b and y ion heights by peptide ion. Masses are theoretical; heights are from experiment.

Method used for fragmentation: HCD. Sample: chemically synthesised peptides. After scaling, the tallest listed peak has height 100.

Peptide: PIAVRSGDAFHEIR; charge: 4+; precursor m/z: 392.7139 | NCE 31
175.119	30	y1
211.144	17	b2
277.656	95	y4 2+
282.181	3	b3
288.203	34	y2
312.695	3	b6 2+
351.190	16	y5 2+
386.709	22	y6 2+
398.719	10	b8 2+
417.246	100	y3
429.558	3	y11 3+
434.238	8	b9 2+
453.237	68	y12 3+
472.733	3	y8 2+
490.932	60	y13 3+
516.249	6	y9 2+
554.305	75	y4
594.299	3	y10 2+
643.834	13	y11 2+
679.352	43	y12 2+
701.373	13	y5
772.410	6	y6
796.431	10	b8
867.468	13	b9
1031.490	2	y9

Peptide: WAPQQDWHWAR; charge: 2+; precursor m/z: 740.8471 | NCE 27
175.119	2	y1
246.156	2	y2
258.124	5	b2
432.235	3	y3
563.763	2	y8 2+
569.294	3	y4
612.289	100	y9 2+
647.807	9	y10 2+
755.374	3	y5
870.401	4	y6
998.459	8	y7
1049.459	1	b8
1126.518	2	y8
1223.570	11	y9
1306.575	1	b10

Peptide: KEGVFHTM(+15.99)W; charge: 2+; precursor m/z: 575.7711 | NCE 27
205.097	20	y1
258.145	15	b2
315.166	2	b3
349.685	5	b6 2+
352.133	33	y2
400.208	21	b7 2+
414.235	15	b4
453.180	29	y3
473.726	100	b8 2+
561.303	16	b5
590.239	33	y4
698.362	54	b6
737.308	35	y5
799.410	30	b7
836.376	5	y6
893.397	70	y7
946.445	16	b8
1022.440	68	y8

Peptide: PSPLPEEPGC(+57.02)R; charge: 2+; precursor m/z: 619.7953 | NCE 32
175.119	1	y1
185.092	12	b2
282.145	5	b3
395.229	6	b4
422.685	43	y7 2+
479.227	5	y8 2+
489.224	20	y4
527.753	6	y9 2+
571.269	3	y10 2+
618.266	10	y5
747.309	6	y6
844.362	100	y7
957.446	6	y8
1054.499	19	y9
1141.531	5	y10

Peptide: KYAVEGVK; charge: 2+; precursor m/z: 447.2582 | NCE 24
147.113	23	y1
246.181	2	y2
292.166	8	b2
303.203	14	y3
363.203	2	b3
374.205	2	b7 2+
383.211	1	y7 2+
432.245	11	y4
462.271	3	b4
531.314	11	y5
591.314	7	b5
602.351	61	y6
648.335	7	b6
747.404	21	b7
765.414	100	y7

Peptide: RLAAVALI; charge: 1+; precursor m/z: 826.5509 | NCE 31
245.186	17	y2
270.192	17	b2
341.230	16	b3
412.267	23	b4
511.335	36	b5
582.372	53	b6
695.456	100	b7

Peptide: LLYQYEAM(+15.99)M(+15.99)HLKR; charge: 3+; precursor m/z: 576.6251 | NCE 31
175.119	28	y1
227.175	68	b2
303.214	14	y2
390.239	5	b3
416.298	9	y3
424.217	3	y6 2+
459.736	13	y7 2+
518.297	3	b4
524.257	20	y8 2+
553.357	10	y4
605.789	91	y9 2+
669.818	37	y10 2+
700.392	7	y5
751.350	100	y11 2+
777.378	3	b12 2+
807.892	19	y12 2+
847.428	6	y6
881.440	4	b7
918.465	11	y7
1047.507	8	y8
1210.571	12	y9
1338.629	1	y10

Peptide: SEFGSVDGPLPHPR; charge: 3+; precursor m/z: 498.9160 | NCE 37
175.119	9	y1
217.082	42	b2
253.645	10	y4 2+
272.172	41	y2
358.714	3	y6 2+
387.224	10	y7 2+
409.231	8	y3
421.172	1	b4
444.738	5	y8 2+
494.272	2	y9 2+
506.283	100	y4
566.299	1	y11 2+
619.367	8	y5
716.420	26	y6
773.442	55	y7
888.469	36	y8
987.537	4	y9
1074.569	3	y10
1131.591	2	y11

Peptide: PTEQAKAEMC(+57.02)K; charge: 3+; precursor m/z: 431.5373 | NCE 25
147.113	6	y1
199.108	7	b2
307.143	5	y2
319.635	1	y5 2+
328.150	2	b3
363.693	4	b7 2+
383.683	3	y6 2+
419.202	2	y7 2+
428.214	5	b8 2+
438.184	10	y3
456.209	6	b4
483.231	7	y8 2+
493.734	2	b9 2+
527.246	9	b5
547.752	27	y9 2+
567.227	9	y4
573.750	2	b10 2+
598.276	100	y10 2+
638.264	25	y5
655.341	2	b6
766.359	4	y6
837.396	5	y7
965.454	2	y8

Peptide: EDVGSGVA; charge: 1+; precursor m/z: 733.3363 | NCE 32
189.123	14	y2
245.077	100	b2
344.145	31	b3
390.198	14	y5
401.167	29	b4
488.199	32	b5
489.267	24	y6
545.220	66	b6
644.289	21	b7

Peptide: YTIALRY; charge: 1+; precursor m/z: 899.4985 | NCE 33
265.118	11	b2
338.182	5	y2
378.202	9	b3
449.239	23	b4
451.266	2	y3
522.303	3	y4
562.324	3	b5
635.388	2	y5
718.425	18	b6
736.435	100	y6